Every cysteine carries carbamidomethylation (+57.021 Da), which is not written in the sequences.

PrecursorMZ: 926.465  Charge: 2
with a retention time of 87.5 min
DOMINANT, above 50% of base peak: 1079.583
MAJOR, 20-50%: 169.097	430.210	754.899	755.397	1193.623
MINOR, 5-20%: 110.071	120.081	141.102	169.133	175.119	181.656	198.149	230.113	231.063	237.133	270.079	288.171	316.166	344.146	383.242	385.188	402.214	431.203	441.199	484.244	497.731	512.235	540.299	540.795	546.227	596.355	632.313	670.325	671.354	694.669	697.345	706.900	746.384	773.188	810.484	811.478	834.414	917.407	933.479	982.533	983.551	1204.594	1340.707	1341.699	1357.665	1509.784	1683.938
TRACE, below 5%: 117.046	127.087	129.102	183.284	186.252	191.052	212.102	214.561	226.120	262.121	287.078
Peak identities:
383.242 y3 +HVK
596.355 y5 +NV
810.484 y7 +TI
982.533 y9 +GD
1079.583 y10 +P
540.299 y10++
1193.623 y11 +N
1340.707 y12 +F
754.899 y14++ +PA
231.063 b2 +DD
344.146 b3 +I
441.199 b4 +P
512.235 b5 +A
129.102 y1-H2O
746.384 y14-NH3++
484.244 a5
316.166 int PAF
430.210 int PAFN
110.071 H immonium
120.081 F immonium
755.397 y14++ 13C
1341.699 y12 13C
Sequences that fit:
* DDIPAFNPGDTINVHVK (confidence 0.99)
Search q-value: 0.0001; Protein: Large ribosomal subunit protein bL19 (rplS, P9WHC9); Location: 14-30; Neutral mass: 1850.915 Da

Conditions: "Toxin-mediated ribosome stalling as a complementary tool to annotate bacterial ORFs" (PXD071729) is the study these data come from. Source species: Mycobacterium tuberculosis H37Rv. Proteins were subjected to digestion with trypsin. The spectra were recorded on Orbitrap Eclipse.